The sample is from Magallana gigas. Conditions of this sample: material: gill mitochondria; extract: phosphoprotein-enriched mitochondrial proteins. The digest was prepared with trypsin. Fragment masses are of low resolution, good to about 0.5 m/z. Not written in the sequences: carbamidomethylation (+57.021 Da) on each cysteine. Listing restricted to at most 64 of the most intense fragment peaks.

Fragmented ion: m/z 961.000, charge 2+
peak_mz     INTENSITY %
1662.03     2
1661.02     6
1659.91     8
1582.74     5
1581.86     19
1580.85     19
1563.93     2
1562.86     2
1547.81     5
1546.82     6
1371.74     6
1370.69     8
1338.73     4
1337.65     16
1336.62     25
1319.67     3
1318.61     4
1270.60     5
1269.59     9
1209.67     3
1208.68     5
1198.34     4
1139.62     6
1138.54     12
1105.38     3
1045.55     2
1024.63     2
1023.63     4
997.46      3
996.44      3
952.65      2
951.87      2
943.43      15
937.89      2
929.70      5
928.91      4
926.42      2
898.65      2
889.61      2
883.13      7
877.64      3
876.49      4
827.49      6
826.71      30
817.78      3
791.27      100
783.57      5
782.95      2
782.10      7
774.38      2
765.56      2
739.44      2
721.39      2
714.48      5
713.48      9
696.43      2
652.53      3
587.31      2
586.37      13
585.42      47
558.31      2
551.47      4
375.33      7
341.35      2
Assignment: GVLAPLTMDM(ox)YQPILSR
Estimated confidence: 99%
Alternative assignments: -
Molecular formula: C85H141N21O25S2 | Calculated mass: 1919.9849 Da | Matched intensity: 81% | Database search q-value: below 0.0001 | Protein: Alpha-aminoadipic semialdehyde synthase, mitochondrial (CGI_10022642, K1Q1Q9) | Species: Magallana gigas | Neutral mass: 1919.985 Da
Fragment matches: y13++ = 791.27; y5 = 585.42; y14++ = 826.71; b12 = 1336.62; y13 isotope = 1581.86; y13 = 1580.85; b12 isotope = 1337.65; y5 isotope = 586.37; y9 = 1138.54; y10 = 1269.59; y6 = 713.48; b15 = 1659.91; y11 = 1370.69; y15++ = 883.13; y3 = 375.33; b14 = 1546.82; y9 isotope = 1139.62; b15 isotope = 1661.02; y11 isotope = 1371.74; b11 = 1208.68; b8 = 783.57; y10 isotope = 1270.60; b14 isotope = 1547.81; y6 isotope = 714.48; y8 = 1023.63; b12-H2O = 1318.61; y7 = 876.49; b6 = 551.47; b11 isotope = 1209.67; b7 = 652.53; b8-H2O = 765.56; b9 = 898.65; y6-NH3 = 696.43; y8 isotope = 1024.63; b10 = 1045.55; b4 = 341.35; y13-H2O = 1562.86